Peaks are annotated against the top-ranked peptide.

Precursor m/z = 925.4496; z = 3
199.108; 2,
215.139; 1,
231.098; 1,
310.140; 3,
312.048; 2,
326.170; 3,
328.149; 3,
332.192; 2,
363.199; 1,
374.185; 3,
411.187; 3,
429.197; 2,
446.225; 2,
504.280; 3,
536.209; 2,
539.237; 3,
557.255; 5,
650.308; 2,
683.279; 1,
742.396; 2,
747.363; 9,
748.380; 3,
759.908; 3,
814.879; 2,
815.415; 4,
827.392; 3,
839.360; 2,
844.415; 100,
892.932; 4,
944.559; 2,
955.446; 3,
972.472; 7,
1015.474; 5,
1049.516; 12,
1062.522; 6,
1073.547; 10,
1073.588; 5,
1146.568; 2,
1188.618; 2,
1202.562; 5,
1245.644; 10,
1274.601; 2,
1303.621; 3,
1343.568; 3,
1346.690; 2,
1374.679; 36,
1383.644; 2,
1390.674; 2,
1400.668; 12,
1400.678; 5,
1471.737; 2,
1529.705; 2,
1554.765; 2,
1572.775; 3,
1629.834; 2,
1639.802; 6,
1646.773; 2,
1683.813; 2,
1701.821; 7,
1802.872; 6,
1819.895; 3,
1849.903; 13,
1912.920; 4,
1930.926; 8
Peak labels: 199.108 PT internal, 231.098 TE internal, 310.140 EPT-H2O internal, 326.170 PVE internal, 328.149 EPT internal, 363.199 y3, 374.185 y7++, 411.187 b7-H2O++, 429.197 PTET internal, 536.209 b5, 557.255 PTETQ internal, 650.308 y6, 683.279 b6, 747.363 y7, 827.392 y8-NH3, 844.415 y8, 892.932 b16-H2O++, 955.446 y9-NH3, 972.472 y9, 1049.516 b9, 1146.568 b10, 1202.562 y11, 1245.644 b11, 1303.621 y12, 1346.690 a12, 1374.679 b12, 1383.644 y13-NH3, 1400.668 y13, 1471.737 b13, 1529.705 y14, 1554.765 b14-H2O, 1572.775 b14, 1683.813 b15-H2O, 1701.821 b15, 1802.872 b16, 1912.920 b17-H2O, 1930.926 b17
Matches:
* ADDPHFRPLPVEPTETQPPSAETSR (confidence 99%)
Molecular formula: C120H184N34O42; Monoisotopic mass: 2773.3307 Da; Error: -1.4 ppm; Matched intensity: 74%; From protein: Rab effector Noc2 (Rph3al, Q768S4); Species: Mus musculus; Precursor neutral mass: 2773.327 Da; Stretches of unproven order: A1-H5, R7-L9, S20-E22, T23-R25

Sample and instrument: Organism(s): Mus musculus. The sample: strain: NOD; material: pancreatic islets. Proteins were cut into peptides with trypsin. MS instrument: timsTOF. Fragment peaks have been charge-reduced to 1+ wherever their charge could be determined.